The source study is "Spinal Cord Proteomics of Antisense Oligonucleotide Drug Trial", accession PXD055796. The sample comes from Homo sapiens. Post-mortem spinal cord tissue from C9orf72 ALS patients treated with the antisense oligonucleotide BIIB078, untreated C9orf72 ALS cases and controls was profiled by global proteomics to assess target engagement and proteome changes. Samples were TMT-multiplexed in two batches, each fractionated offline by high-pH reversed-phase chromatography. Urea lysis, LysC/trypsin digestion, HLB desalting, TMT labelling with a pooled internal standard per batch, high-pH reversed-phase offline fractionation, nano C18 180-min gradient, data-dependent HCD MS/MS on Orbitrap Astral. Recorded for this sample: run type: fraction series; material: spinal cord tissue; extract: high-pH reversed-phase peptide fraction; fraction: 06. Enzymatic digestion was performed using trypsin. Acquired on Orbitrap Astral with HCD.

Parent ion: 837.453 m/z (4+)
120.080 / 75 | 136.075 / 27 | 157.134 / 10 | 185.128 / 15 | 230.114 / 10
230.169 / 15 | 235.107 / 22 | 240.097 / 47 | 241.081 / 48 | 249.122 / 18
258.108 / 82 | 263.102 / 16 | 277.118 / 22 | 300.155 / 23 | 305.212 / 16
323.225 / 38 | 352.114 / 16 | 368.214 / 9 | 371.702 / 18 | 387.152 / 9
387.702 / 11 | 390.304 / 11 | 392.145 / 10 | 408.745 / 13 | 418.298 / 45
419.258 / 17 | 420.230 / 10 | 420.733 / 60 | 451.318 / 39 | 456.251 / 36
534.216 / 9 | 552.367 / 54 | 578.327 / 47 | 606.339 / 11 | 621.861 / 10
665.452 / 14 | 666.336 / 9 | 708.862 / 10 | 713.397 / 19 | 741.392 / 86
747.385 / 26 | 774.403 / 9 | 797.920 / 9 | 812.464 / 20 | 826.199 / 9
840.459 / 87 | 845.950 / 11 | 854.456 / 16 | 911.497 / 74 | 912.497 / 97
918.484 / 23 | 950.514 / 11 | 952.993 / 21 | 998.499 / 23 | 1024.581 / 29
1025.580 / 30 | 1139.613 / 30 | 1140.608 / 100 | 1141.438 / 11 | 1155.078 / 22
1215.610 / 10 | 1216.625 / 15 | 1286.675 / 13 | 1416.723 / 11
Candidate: [+304.2071]-NPEEDGK[+304.2071]DTLQC[+57.0215]IAEMLQITK[+304.2071] isolated at M+1 (90%)
PTMs: a TMTpro tag on the N-terminus, a TMTpro tag on K7, carbamidomethylation on C12 and a TMTpro tag on K21 | Intensity explained: 15% | Bonds covered: 10 of 20 | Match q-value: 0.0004 | From protein: Phosphatidylinositide phosphatase SAC2 (INPP5F, Q9Y2H2) | Taxon: Homo sapiens | Neutral mass: 3345.783 Da (M+1 peak) | Residues whose order the peaks leave open: P2-D8, I13-E15, M16-Q18
Assignments: 451.318: y1, 552.367: y2, 665.452: y3, 419.258: b1, 747.385: b8²⁺, 797.920: b9²⁺, 854.456: b10²⁺, 918.484: b11²⁺, 998.499: b12²⁺, 1155.078: b15²⁺, 845.950: b10-NH3²⁺, 305.212: cleaved tag